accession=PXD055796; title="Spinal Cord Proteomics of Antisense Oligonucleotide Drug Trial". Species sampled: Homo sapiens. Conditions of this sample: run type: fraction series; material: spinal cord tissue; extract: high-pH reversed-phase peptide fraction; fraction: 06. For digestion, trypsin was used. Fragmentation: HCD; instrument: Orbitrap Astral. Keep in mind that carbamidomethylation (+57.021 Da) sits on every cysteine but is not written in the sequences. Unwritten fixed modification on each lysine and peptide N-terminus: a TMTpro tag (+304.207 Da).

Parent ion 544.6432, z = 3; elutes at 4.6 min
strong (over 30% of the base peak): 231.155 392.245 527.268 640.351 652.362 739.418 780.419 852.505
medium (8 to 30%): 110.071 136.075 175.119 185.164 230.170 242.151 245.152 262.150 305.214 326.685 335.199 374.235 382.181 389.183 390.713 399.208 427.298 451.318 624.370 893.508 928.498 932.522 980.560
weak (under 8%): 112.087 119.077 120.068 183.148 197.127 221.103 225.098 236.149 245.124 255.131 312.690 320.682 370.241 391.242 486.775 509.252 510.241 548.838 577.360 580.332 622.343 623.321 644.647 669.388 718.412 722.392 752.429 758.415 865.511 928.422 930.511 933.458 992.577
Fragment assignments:
110.07,immonium H
112.09,immonium R-NH3
136.08,immonium Y
175.12,y1
225.10,internal HS
242.15,internal QL
245.12,y2-NH3
255.13,y4-H2O²⁺
262.15,y2
305.21,cleaved tag
320.68,y5²⁺
382.18,y3-NH3
389.18,internal PYQ
392.25,b1
399.21,y3
509.25,y4-H2O
510.24,y4-NH3
527.27,y4
622.34,y5-H2O
623.32,y5-NH3
624.37,a3
640.35,y5
652.36,b3
722.39,y6-NH3
739.42,y6
752.43,a4
780.42,b4
852.51,y7
865.51,a5
893.51,b5
980.56,y8
992.58,b6
Potential peptides: {"SPYQLVLQHSR": "99%"}
Calculated mass: 1630.9116 Da | Mass error: -2.3 ppm | Order taken from the database: P2-Y3